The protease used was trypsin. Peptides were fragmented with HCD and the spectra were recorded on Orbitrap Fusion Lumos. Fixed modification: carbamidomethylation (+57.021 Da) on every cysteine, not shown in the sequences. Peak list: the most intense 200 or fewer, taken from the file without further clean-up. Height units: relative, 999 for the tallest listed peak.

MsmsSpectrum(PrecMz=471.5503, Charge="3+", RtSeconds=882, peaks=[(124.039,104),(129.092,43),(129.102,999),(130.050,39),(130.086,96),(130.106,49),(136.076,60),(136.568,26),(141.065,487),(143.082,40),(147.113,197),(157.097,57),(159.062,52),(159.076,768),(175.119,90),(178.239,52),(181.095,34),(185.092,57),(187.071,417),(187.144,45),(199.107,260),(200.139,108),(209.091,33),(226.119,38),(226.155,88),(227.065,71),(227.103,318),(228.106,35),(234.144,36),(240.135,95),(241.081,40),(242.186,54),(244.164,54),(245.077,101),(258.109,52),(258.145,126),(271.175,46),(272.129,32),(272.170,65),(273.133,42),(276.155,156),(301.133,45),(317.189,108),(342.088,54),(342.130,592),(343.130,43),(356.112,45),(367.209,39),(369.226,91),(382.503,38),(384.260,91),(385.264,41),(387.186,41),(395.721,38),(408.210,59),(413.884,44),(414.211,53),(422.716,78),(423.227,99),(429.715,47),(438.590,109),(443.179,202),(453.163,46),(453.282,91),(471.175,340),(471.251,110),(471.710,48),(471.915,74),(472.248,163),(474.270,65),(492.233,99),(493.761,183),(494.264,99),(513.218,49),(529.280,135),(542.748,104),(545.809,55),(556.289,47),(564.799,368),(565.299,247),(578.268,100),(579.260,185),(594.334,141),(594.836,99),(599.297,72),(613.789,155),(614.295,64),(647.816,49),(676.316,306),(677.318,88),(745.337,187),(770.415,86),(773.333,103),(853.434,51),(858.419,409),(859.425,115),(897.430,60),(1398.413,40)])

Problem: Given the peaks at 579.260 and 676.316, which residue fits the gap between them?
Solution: The residue matching the gap of 97.056 is proline (P), residue mass 97.053.

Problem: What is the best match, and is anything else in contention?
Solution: GEAAKLS[+79.9663]PSSEEK [0.99]

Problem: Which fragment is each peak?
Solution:
129.102,y1-H2O
130.086,y1-NH3
130.106,y1-H2O isotope
147.113,y1
159.076,a2
187.071,b2
258.109,b3
258.145,y2-H2O
271.175,int AAK
276.155,y2
384.260,int AAKL
385.264,int AAKL isotope
387.186,y3-H2O
429.715,y8-H3PO4++
492.233,y4
493.761,y9-H3PO4++
494.264,y9-H3PO4++ isotope
529.280,y10-H3PO4++
542.748,y9++
564.799,y11-H3PO4++
565.299,y11-H3PO4++ isotope
578.268,y10++
579.260,y5
613.789,y11++
614.295,y11++ isotope
676.316,y6
677.318,y6 isotope
745.337,y7-H3PO4
858.419,y8-H3PO4
859.425,y8-H3PO4 isotope